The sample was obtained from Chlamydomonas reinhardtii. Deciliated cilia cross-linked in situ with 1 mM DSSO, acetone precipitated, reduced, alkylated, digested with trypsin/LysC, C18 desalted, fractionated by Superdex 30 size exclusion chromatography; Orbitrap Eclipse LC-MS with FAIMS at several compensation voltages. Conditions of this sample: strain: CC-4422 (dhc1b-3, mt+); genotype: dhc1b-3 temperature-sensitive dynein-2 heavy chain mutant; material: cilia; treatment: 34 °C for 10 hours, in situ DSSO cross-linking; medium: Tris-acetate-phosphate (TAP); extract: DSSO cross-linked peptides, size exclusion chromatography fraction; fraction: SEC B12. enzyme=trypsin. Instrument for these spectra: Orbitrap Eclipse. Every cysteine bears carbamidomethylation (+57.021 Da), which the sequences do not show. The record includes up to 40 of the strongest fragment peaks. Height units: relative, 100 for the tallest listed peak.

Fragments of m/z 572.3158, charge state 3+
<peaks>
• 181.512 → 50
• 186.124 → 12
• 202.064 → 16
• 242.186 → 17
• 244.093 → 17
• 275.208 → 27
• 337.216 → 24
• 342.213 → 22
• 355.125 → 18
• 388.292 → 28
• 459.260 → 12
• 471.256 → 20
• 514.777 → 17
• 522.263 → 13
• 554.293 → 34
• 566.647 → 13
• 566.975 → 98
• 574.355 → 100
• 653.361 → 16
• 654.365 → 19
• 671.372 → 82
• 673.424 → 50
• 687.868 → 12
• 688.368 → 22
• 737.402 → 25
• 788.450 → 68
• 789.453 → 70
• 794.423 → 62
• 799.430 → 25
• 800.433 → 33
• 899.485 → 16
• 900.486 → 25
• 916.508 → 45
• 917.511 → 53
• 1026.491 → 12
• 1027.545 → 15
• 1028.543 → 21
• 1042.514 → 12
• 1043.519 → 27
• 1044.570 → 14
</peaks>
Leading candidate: KNVETVQQDVGELKK
Est. probability: 99%
Mods: none; Elemental formula: C73H127N21O26; Calculated mass: 1713.9261 Da; Mass error: -0.3 ppm; Matched intensity: 56%; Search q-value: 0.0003; Source protein: Uncharacterized protein (CHLRE_09g395769v5, A0A2K3DEL0); Protein's organism: Chlamydomonas reinhardtii
What each peak is:
242.186,internal LK
244.093,internal QD
275.208,y2
337.216,y6^2+
342.213,b3
388.292,y3
471.256,b4
554.293,b5-H2O
574.355,y5
653.361,b6-H2O
671.372,b6
673.424,y6
788.450,y7
789.453,y7 iso1
799.430,b7
899.485,y8-NH3
916.508,y8
1027.545,y9-NH3
1042.514,b9
1044.570,y9